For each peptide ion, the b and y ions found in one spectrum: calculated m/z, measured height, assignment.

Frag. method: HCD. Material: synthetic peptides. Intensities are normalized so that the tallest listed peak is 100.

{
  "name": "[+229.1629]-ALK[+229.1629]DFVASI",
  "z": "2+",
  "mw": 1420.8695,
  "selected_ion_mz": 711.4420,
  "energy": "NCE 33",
  "ms2": [[132.10, 2, "y1"], [219.13, 7, "y2"], [290.17, 2, "y3"], [301.21, 8, "b1"], [414.29, 4, "b2"], [443.79, 100, "b4++"], [517.33, 41, "b5++"], [566.86, 87, "b6++"], [602.38, 89, "b7++"], [645.89, 47, "b8++"], [886.58, 2, "b4"], [1008.59, 2, "y7"], [1033.64, 2, "b5"], [1121.68, 3, "y8"], [1132.71, 2, "b6"]]
}

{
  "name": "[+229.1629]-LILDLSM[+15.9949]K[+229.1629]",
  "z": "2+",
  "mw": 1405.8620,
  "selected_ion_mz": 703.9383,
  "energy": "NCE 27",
  "ms2": [[343.25, 67, "b1"], [456.34, 67, "b2"], [569.42, 33, "b3"], [684.45, 100, "b4"], [723.43, 67, "y4"], [838.45, 33, "y5"], [951.54, 33, "y6"], [1064.62, 33, "y7"]]
}

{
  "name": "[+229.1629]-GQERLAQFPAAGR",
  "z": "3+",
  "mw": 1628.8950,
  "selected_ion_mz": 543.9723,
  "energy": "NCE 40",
  "ms2": [[175.12, 53, "y1"], [232.14, 9, "y2"], [236.14, 20, "y5++"], [287.19, 9, "b1"], [303.18, 12, "y3"], [309.67, 2, "y6++"], [350.70, 29, "b4++"], [374.21, 19, "y4"], [407.24, 3, "b5++"], [415.25, 26, "b2"], [442.76, 12, "b6++"], [471.27, 100, "y5"], [506.79, 59, "b7++"], [580.32, 50, "b8++"], [608.33, 3, "y11++"], [618.34, 34, "y6"], [628.85, 25, "b9++"], [664.37, 35, "b10++"], [672.36, 2, "y12++"], [699.89, 11, "b11++"], [700.39, 9, "b4"], [728.40, 24, "b12++"], [746.39, 20, "y7"], [817.43, 30, "y8"], [884.52, 5, "b6"], [930.52, 23, "y9"], [1012.57, 5, "b7"], [1159.64, 4, "b8"], [1215.66, 1, "y11"]]
}

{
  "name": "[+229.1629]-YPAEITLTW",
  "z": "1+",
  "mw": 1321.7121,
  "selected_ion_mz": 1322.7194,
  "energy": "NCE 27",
  "ms2": [[306.14, 2, "y2"], [393.23, 40, "b1"], [490.29, 3, "b2"], [561.32, 10, "b3"], [690.37, 53, "b4"], [803.45, 69, "b5"], [904.50, 69, "b6"], [930.49, 35, "y8"], [1017.58, 99, "b7"], [1118.63, 100, "b8"]]
}

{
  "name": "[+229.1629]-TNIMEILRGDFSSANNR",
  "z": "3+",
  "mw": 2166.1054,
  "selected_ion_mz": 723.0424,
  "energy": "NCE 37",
  "ms2": [[175.12, 67, "y1"], [331.22, 22, "b1"], [445.26, 44, "b2"], [558.34, 67, "b3"], [561.27, 22, "y5"], [600.85, 33, "b8++"], [648.31, 33, "y6"], [675.35, 67, "y12++"], [686.88, 100, "b10++"], [689.39, 44, "b4"], [760.41, 11, "b11++"], [795.37, 100, "y7"], [803.93, 22, "b12++"], [805.39, 11, "y14++"], [818.43, 100, "b5"], [847.44, 33, "b13++"], [882.96, 11, "b14++"], [910.40, 11, "y8"], [918.95, 22, "y16++"], [931.51, 33, "b6"], [939.98, 22, "b15++"], [967.42, 56, "y9"], [997.00, 22, "b16++"]]
}

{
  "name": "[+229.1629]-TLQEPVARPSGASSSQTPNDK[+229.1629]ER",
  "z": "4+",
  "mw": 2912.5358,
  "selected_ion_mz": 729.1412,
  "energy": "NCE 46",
  "ms2": [[175.12, 65, "y1"], [304.16, 6, "y2"], [331.22, 89, "b1"], [388.73, 4, "y4++"], [444.30, 59, "b2"], [494.27, 16, "y6++"], [544.80, 4, "y7++"], [562.83, 8, "b8++"], [572.36, 73, "b3"], [652.34, 2, "y9++"], [661.42, 27, "y3"], [683.39, 9, "b11++"], [695.86, 2, "y10++"], [701.40, 100, "b4"], [718.91, 7, "b12++"], [738.39, 4, "y19+++"], [739.38, 5, "y11++"], [762.42, 10, "b13++"], [774.89, 3, "y12++"], [776.45, 4, "y4"], [781.40, 2, "y20+++"], [798.46, 10, "b5"], [803.41, 4, "y13++"], [805.94, 9, "b14++"], [846.92, 5, "y14++"], [849.45, 6, "b15++"], [890.49, 7, "y5"], [895.45, 10, "y15++"], [897.52, 14, "b6"], [913.48, 8, "b16++"], [968.56, 8, "b7"], [987.54, 30, "y6"], [1088.59, 5, "y7"], [1107.08, 6, "y19++"], [1127.07, 2, "b20++"], [1235.63, 3, "y21++"], [1292.17, 2, "y22++"], [1390.71, 4, "y10"], [1477.74, 2, "y11"]]
}

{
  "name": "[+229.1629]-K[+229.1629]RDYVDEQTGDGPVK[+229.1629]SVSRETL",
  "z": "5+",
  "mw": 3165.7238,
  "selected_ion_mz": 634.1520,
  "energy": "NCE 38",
  "ms2": [[132.10, 7, "y1"], [233.15, 3, "y2"], [248.51, 2, "b2+++"], [286.86, 22, "b3+++"], [294.22, 4, "b1++"], [341.21, 7, "b4+++"], [372.27, 5, "b2++"], [374.23, 5, "b5+++"], [412.58, 100, "b6+++"], [429.78, 30, "b3++"], [455.59, 17, "b7+++"], [498.28, 11, "b8+++"], [511.31, 9, "b4++"], [518.29, 8, "y4"], [560.85, 10, "b5++"], [574.85, 19, "y8++"], [587.43, 3, "b1"], [589.31, 2, "b11+++"], [605.33, 16, "y5"], [618.36, 100, "b6++"], [624.38, 11, "y9++"], [672.91, 13, "y10++"], [682.88, 29, "b7++"], [701.42, 40, "y11++"], [704.39, 5, "y6"], [746.91, 11, "b8++"], [758.93, 7, "y12++"], [787.44, 12, "y13++"], [791.43, 16, "y7"], [837.96, 5, "y14++"], [1148.68, 2, "y8"]]
}

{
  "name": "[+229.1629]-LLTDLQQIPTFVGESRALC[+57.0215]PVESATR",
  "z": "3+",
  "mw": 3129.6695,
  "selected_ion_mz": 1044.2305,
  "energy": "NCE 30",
  "ms2": [[175.12, 23, "y1"], [343.25, 48, "b1"], [434.24, 36, "y4"], [456.34, 35, "b2"], [557.39, 17, "b3"], [630.33, 3, "y11++"], [672.41, 88, "b4"], [673.85, 47, "y12++"], [759.40, 12, "y7"], [766.88, 8, "y14++"], [785.50, 25, "b5"], [913.56, 24, "b6"], [919.43, 7, "y8"], [989.00, 61, "y18++"], [1014.57, 22, "b16++"], [1032.51, 13, "y9"], [1041.61, 33, "b7"], [1050.09, 4, "b17++"], [1103.55, 14, "y10"], [1106.63, 8, "b18++"], [1109.57, 26, "y20++"], [1154.70, 60, "b8"], [1173.60, 28, "y21++"], [1186.65, 11, "b19++"], [1230.14, 100, "y22++"], [1287.65, 19, "y23++"], [1338.18, 37, "y24++"], [1346.68, 6, "y12"], [1349.23, 20, "b22++"], [1394.72, 36, "y25++"], [1478.79, 12, "b25++"]]
}